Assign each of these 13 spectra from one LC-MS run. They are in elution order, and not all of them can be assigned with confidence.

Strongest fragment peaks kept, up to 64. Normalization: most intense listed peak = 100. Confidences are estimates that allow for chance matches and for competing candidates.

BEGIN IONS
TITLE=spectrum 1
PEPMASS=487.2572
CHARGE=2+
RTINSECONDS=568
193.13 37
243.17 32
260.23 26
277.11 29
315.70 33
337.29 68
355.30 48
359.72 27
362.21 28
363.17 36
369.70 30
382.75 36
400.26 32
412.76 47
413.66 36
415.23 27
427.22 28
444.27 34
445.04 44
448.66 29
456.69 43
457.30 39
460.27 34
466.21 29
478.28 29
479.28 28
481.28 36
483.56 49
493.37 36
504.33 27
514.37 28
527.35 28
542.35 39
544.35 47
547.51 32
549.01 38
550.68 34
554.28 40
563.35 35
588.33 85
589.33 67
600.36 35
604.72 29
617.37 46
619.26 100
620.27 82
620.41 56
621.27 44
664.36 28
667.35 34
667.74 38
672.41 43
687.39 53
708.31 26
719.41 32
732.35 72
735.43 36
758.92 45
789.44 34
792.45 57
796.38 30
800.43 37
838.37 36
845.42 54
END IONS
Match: KIIHQDGY
P(correct): 0.99
Elemental formula: C44H68N12O13
Matched peaks:
  337.29 b(3)-18
  355.30 b(3)
  478.28 prec-18(2+)
  619.26 y(5)
  732.35 y(6)
  735.43 b(6)
  792.45 b(7)
  845.42 y(7)

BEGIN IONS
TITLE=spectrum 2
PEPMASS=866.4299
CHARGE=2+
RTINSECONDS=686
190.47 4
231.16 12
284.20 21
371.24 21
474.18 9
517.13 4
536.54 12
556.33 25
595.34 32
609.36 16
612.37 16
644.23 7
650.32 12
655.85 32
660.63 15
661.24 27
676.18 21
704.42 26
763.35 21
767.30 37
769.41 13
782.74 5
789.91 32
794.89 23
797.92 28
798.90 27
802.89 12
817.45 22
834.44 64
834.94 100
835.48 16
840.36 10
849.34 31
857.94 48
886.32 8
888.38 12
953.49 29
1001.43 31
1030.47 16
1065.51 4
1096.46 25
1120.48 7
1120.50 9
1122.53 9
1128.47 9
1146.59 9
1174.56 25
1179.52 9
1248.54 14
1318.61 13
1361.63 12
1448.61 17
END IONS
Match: VLVDKM[Oxidation]DSTDQISKH
P(correct): 0.90
Elemental formula: C72H122N20O27S
Matched peaks:
  284.20 y(2)
  371.24 y(3)
  595.34 y(5)-17
  612.37 y(5)
  644.23 y(11)-18(2+)
  817.45 b(7)
  886.32 b(8)-18
  1030.47 y(9)
  1120.50 b(10)
  1248.54 b(11)
  1361.63 b(12)
  1448.61 b(13)

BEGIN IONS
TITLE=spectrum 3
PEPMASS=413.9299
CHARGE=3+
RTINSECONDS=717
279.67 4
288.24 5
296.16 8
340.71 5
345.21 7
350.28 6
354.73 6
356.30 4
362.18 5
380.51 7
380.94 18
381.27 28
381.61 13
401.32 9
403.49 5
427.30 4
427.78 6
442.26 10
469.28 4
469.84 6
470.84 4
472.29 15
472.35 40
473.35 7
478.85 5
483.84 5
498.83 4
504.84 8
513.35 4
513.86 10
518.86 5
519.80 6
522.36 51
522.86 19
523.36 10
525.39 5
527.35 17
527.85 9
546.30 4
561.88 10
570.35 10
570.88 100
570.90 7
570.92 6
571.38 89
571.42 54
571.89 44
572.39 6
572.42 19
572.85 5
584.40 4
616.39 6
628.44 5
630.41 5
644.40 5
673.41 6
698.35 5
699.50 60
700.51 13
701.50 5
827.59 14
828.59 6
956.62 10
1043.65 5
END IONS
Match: VPSEKKVAIIR
P(correct): 0.99
Elemental formula: C56H102N16O15
Matched peaks:
  288.24 y(2)
  350.28 y(6)(2+)
  381.27 y(10)(3+)
  401.32 y(3)
  472.35 y(4)
  473.35 y(4) 13C
  478.85 y(8)(2+)
  522.36 y(9)(2+)
  561.88 y(10)-18(2+)
  570.88 y(10)(2+)
  571.38 y(5)
  699.50 y(6)
  700.51 y(6) 13C
  827.59 y(7)
  828.59 y(7) 13C
  956.62 y(8)
  1043.65 y(9)

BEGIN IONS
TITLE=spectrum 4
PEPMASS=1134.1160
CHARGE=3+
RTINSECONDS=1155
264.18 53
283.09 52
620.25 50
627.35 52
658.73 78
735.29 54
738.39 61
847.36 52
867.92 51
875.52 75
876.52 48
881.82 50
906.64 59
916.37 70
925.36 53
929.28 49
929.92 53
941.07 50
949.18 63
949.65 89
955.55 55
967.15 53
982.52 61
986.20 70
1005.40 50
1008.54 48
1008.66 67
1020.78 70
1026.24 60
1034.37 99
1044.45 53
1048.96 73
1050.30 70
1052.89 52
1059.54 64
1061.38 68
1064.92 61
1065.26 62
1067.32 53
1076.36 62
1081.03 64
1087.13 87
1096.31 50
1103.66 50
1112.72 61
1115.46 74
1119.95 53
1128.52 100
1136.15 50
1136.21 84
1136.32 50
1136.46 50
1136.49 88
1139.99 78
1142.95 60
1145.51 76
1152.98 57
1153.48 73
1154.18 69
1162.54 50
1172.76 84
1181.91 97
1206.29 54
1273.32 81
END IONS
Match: M[Oxidation]RDSGSKAATDAQDANQC[Carbamidomethyl]C[Carbamidomethyl]TSC[Carbamidomethyl]EDNAPATSY isolated at M+2
P(correct): 0.55
Matched peaks:
  1136.32 b(21)(2+) or b(11)

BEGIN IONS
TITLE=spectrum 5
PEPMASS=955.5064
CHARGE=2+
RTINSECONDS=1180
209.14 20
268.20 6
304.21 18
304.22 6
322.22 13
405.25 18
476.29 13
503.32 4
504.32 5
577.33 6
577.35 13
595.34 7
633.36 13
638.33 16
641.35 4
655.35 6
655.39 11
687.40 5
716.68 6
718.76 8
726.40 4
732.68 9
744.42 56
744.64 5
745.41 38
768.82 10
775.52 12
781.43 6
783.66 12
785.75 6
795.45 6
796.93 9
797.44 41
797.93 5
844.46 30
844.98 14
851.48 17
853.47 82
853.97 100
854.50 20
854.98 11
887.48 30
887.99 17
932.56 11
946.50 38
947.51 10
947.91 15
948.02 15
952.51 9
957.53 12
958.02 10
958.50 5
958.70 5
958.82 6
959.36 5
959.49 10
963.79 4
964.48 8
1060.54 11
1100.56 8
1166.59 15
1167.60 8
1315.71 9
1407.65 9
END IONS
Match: HAITATQKTVDGPSGKLW
P(correct): 0.99
Elemental formula: C85H136N24O26
Matched peaks:
  209.14 b(2)
  304.21 b(3)-18
  322.22 b(3)
  405.25 b(4)-18
  476.29 b(5)-18
  503.32 y(4)
  577.35 b(6)-18
  595.34 b(6)
  687.40 y(6)
  726.40 y(7)-18
  744.42 y(7)
  796.93 b(16)(2+)
  851.48 b(8)
  853.47 b(17)(2+)
  946.50 prec-18(2+)
  952.51 b(9)
  1166.59 b(11)
  1167.60 b(11) 13C
  1315.71 y(12)
  1407.65 b(14)

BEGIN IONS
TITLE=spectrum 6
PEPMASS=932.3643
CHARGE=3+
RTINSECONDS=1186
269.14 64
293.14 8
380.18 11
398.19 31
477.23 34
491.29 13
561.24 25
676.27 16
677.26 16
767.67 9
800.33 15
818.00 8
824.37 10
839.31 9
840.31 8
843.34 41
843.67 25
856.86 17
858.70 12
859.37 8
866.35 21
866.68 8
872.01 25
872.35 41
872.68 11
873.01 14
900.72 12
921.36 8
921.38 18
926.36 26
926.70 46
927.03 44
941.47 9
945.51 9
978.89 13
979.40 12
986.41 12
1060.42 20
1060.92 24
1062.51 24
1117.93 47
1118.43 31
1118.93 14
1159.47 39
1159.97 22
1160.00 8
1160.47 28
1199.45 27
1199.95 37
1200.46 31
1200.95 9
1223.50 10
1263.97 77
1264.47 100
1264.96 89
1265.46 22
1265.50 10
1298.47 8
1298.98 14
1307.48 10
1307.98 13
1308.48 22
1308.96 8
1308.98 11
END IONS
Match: AYQKPEETTRS[Phospho]PDEEDYDYESY
P(correct): 0.65
Close rivals: AYQKPEETT[Phospho]RSPDEEDYDYESY, probability 0.05; AYQKPEET[Phospho]TRSPDEEDYDYESY, probability 0.05
The doubt is over which residue is modified.
Matched peaks, taking the likeliest candidate:
  269.14 y(2)
  380.18 y(3)-18
  398.19 y(3)
  491.29 b(4)
  561.24 y(4)
  676.27 y(5)
  800.33 b(19)(3+)
  839.31 y(6)
  843.34 b(20)(3+)
  856.86 b(14)(2+)
  872.68 b(15)-98(2+)
  921.38 b(15)(2+)
  926.70 prec-18(3+)
  978.89 b(16)(2+)
  1060.92 b(17)(2+)
  1117.93 b(18)(2+)
  1199.95 b(19)(2+)
  1264.47 b(20)(2+)
  1298.47 b(21)-18(2+)
  1307.98 b(21)(2+)

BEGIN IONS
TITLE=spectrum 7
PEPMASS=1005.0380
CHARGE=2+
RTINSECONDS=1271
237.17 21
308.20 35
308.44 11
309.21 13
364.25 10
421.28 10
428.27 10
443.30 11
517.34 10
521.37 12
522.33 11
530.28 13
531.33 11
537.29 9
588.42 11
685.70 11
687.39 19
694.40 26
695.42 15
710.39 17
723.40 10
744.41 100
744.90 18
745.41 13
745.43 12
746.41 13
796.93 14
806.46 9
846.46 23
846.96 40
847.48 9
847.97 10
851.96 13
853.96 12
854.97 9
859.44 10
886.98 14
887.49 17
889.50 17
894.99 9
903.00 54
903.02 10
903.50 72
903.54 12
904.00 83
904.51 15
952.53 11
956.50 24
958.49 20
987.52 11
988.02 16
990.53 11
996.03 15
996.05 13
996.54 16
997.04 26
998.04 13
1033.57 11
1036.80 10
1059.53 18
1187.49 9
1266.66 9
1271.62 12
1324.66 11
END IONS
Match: VHAITATQKTVDGPSGKLW
P(correct): 0.99
Elemental formula: C90H145N25O27
Matched peaks:
  237.17 b(2)
  308.20 b(3)
  421.28 b(4)
  428.27 y(3)-18
  522.33 b(5)
  530.28 y(10)(2+)
  687.39 y(6)
  694.40 b(7)
  695.42 b(7) 13C
  744.41 y(7)
  859.44 y(8)
  886.98 y(17)(2+)
  903.50 b(18)(2+)
  958.49 y(9)
  996.03 prec-18(2+)
  1033.57 b(10)-18
  1059.53 y(10)

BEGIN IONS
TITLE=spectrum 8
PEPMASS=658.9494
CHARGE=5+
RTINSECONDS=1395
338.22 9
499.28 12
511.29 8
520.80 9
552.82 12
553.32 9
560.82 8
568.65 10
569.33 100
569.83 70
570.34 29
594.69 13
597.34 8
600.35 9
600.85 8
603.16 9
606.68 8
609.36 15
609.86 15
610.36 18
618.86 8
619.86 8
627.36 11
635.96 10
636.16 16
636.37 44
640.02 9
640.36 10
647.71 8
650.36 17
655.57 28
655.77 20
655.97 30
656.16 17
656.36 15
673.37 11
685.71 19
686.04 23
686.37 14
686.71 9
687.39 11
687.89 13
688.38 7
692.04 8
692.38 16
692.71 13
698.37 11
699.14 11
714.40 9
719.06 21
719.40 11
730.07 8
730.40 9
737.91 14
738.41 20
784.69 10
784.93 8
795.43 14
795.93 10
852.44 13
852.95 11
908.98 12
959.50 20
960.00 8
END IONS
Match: DFKDRVQSKIGSLDNITHVPGGGNKKIETH
P(correct): 0.90
Elemental formula: C142H232N44O46
Matched peaks:
  499.28 y(4)
  552.82 b(9)(2+)
  569.33 y(11)(2+)
  609.36 b(10)(2+) or y(5)-18
  618.86 y(12)(2+)
  627.36 y(5)
  655.57 prec-18(5+)
  730.07 y(21)(3+)
  737.91 b(13)(2+) or y(14)(2+)
  852.44 b(15)(2+) or y(7)-17
  908.98 y(17)(2+) or b(16)(2+)
  959.50 b(17)(2+) or b(8)-17

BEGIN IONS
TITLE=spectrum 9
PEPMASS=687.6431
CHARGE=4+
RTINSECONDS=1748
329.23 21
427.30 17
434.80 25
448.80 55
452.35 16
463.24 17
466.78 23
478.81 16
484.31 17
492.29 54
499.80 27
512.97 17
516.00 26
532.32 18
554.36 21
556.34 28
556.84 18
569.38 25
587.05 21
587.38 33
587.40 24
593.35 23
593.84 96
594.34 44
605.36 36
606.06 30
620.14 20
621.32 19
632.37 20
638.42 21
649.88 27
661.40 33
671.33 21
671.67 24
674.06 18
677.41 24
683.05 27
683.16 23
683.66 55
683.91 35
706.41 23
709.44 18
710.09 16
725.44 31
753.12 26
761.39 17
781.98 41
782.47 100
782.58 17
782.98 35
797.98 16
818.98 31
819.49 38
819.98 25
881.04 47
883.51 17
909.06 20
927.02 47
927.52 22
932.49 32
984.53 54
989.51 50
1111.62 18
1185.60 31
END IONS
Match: KQIGIIKTNKKTGKPMINLYTDKD
P(correct): 0.35
Matched peaks:
  427.30 b(4)
  434.80 y(7)(2+)
  556.84 y(9)(2+)
  605.36 y(10)(2+)
  677.41 b(12)(2+)
  683.16 prec-18(4+)
  706.41 b(13)(2+)
  818.98 b(15)(2+)

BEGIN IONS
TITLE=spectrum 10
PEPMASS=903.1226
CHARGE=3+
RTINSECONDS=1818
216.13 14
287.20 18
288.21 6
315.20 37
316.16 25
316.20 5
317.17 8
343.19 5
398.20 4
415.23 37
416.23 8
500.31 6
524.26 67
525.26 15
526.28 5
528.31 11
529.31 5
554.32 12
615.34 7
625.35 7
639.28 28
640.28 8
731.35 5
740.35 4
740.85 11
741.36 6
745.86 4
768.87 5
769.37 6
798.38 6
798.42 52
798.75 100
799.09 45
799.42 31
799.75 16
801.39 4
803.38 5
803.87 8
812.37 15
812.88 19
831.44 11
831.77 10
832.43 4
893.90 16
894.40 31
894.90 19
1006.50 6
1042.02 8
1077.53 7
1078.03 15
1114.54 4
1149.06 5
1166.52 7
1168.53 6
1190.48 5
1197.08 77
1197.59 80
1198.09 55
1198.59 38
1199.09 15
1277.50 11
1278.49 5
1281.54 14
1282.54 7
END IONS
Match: SGAVPAAAAQEAVEEDIPIAKERTHF
P(correct): 0.90
Elemental formula: C118H187N33O40
Matched peaks:
  216.13 b(3)
  287.20 a(4)
  315.20 b(4)
  554.32 b(7)
  625.35 b(8)
  798.75 y(22)(3+)
  831.44 y(23)(3+)
  1042.02 y(18)(2+)
  1078.03 y(19)(2+)
  1197.59 y(22)(2+)

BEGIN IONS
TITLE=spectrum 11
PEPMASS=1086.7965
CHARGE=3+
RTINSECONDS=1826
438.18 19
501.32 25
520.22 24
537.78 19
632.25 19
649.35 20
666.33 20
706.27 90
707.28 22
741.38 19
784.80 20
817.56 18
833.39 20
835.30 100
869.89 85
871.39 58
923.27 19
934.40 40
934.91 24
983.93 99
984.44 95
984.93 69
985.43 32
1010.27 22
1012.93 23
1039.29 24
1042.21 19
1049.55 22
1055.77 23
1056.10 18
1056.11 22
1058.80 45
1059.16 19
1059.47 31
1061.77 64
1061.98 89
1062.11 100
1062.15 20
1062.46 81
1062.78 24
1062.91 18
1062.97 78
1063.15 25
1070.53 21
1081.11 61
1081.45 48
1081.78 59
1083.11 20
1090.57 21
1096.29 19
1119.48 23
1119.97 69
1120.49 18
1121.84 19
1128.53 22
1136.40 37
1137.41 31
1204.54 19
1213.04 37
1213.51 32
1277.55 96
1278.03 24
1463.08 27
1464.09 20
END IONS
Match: SEAREDMAALEKDYEEVGVDSVEGEGEEEG
P(correct): 0.90
Elemental formula: C132H204N34O60S
Matched peaks:
  520.22 y(5)
  537.78 b(10)(2+)
  649.35 y(6)
  666.33 b(12)(2+)
  706.27 y(7)
  707.28 y(7) 13C
  835.30 y(8)
  869.89 b(15)(2+)
  934.40 y(9)
  983.93 b(17)(2+)
  1012.93 b(18)(2+) or b(28)-18(3+)
  1062.46 b(19)(2+)
  1081.11 prec-18(3+)
  1119.97 b(20)(2+)
  1136.40 y(11)
  1137.41 y(11) 13C
  1213.04 b(22)(2+)
  1277.55 b(23)(2+)
  1463.08 b(27)(2+)

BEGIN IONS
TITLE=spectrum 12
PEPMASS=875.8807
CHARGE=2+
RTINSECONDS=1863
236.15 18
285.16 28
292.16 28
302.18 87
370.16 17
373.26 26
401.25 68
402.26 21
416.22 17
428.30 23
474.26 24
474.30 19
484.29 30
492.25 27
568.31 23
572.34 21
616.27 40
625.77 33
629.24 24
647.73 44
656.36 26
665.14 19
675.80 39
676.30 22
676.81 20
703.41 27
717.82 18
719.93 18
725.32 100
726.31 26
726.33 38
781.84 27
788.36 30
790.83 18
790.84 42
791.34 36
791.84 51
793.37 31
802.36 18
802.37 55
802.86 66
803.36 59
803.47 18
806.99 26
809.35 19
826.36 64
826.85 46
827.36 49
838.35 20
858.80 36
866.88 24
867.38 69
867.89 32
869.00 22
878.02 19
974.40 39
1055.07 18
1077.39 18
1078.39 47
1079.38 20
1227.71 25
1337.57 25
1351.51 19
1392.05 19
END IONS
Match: VAMVTTACHEFFEHE
P(correct): 0.99
Elemental formula: C77H111N19O24S2
Matched peaks:
  285.16 y(2)
  302.18 b(3)
  373.26 a(4)
  401.25 b(4)
  402.26 b(4) 13C
  474.26 a(5)
  484.29 b(5)-18
  656.36 b(7)-18
  675.80 y(11)(2+)
  725.32 y(12)(2+)
  790.84 y(13)(2+)
  802.37 b(14)(2+)
  826.36 y(14)(2+)
  866.88 prec-18(2+)
  974.40 y(7)
  1077.39 y(8)
  1337.57 b(12)

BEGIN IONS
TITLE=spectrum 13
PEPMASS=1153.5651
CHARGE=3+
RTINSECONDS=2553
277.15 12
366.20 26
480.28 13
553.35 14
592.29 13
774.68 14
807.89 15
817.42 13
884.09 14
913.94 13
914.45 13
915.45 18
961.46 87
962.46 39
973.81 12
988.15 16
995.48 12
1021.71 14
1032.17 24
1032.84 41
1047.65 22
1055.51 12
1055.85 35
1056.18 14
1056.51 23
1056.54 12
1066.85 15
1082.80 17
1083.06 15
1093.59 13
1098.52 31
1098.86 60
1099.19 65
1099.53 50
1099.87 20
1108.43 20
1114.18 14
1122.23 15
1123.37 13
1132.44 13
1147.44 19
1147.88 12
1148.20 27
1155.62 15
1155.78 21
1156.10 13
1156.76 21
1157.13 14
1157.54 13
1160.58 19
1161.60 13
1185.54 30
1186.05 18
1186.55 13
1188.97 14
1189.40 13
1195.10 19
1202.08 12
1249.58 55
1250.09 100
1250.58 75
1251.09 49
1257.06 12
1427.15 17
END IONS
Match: SLERPEESISNEIENVIEEATKPAGEQIAEF
P(correct): 0.60
Matched peaks:
  277.15 y(2)-18
  366.20 y(3)
  913.94 b(16)(2+)
  961.46 y(9)
  962.46 y(9) 13C
  988.15 y(18)(2+)
  1032.17 b(28)(3+)
  1055.85 b(29)(3+)
  1098.86 b(30)(3+)
  1099.53 b(19)(2+)
  1147.88 prec-18(3+)
  1185.54 b(21)(2+)
  1250.09 b(22)(2+)
  1427.15 b(26)(2+)

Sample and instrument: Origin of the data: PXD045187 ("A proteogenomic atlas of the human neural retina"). Sample source (organism): Homo sapiens. Retina homogenised, reduced/alkylated, in-solution digestion with trypsin, chymotrypsin or LysC+AspN; Evosep One C18 (30 samples/day), timsTOF Pro 2, positive mode dda-PASEF. Sample conditions: material: neural retina; clinical group: healthy (no visual impairment). Enzyme used for proteolysis: chymotrypsin. For these measurements the instrument was timsTOF Pro 2. Low-resolution MS/MS; allow 0.5 m/z on fragment masses.